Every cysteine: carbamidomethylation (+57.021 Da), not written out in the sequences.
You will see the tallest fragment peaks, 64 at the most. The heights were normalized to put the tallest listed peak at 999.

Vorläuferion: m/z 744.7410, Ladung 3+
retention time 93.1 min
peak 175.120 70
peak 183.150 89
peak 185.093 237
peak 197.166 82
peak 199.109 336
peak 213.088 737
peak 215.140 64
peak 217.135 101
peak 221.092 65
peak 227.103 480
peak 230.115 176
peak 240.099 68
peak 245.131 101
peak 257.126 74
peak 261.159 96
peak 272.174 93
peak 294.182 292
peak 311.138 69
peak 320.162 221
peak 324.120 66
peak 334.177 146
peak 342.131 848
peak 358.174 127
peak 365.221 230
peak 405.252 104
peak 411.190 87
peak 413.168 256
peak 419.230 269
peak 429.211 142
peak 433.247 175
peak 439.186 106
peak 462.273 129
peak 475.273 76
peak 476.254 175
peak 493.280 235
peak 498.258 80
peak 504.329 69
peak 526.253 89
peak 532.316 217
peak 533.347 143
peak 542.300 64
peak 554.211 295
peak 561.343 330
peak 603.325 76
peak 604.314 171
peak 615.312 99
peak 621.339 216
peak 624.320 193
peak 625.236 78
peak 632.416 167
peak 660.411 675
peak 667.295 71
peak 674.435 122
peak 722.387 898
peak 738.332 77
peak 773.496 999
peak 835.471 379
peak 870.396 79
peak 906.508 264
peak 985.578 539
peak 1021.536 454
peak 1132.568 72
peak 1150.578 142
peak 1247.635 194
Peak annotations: 294.18 (y2), 365.22 (y3), 493.28 (y4), 621.34 (y5), 722.39 (y6), 835.47 (y7), 906.51 (y8), 1021.54 (y9), 1150.58 (y10), 1247.64 (y11), 624.32 (y11 2+), 462.27 (b4), 561.34 (b5), 660.41 (b6), 773.50 (b7), 985.58 (b9), 476.25 (y4-NH3), 604.31 (y5-NH3), 1132.57 (y10-H2O), 615.31 (y11-H2O 2+), 533.35 (a5), 632.42 (a6), 185.09 (internal PD-CO), 199.11 (internal PE-CO), 213.09 (internal PD), 215.14 (internal LT), 221.09 (internal GY), 227.10 (internal PE), 230.12 (internal TQ), 257.13 (internal QQ), 320.16 (internal GYV), 324.12 (internal DPE-H2O), 334.18 (internal LGY), 342.13 (internal DPE), 358.17 (internal TQQ), 413.17 (internal PEDA), 419.23 (internal GYVV), 429.21 (internal TQQA), 433.25 (internal LGYV), 439.19 (internal PDPE), 526.25 (internal PEDAL), 554.21 (internal PDPED)
Suggested sequence: KLGYVVIPDPEDALTQQAFK
Chance of being right: 0.99
Modified residues: none; Mass error: +7.8 ppm; Share of listed intensity explained: 86%; Bonds covered: 14 of 19; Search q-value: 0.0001; Protein match: Glutamate synthase (NADPH) large chain (KsCSTR_11170, Q1PYI0); Protein's organism: Kuenenia stuttgartiensis; Measured neutral mass: 2231.201 Da; Residues whose order the peaks leave open: K1-Y4, P8-D9, F19-K20

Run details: Organisms in this study: Candidatus Kuenenia stuttgartensis and Candidatus Brocadia sapporoensis. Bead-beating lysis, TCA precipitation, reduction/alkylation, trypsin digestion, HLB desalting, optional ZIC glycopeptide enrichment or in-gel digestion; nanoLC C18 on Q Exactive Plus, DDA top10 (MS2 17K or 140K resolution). The sample: material: enrichment culture biomass. Digest: trypsin. Tandem mass spectra were obtained by HCD.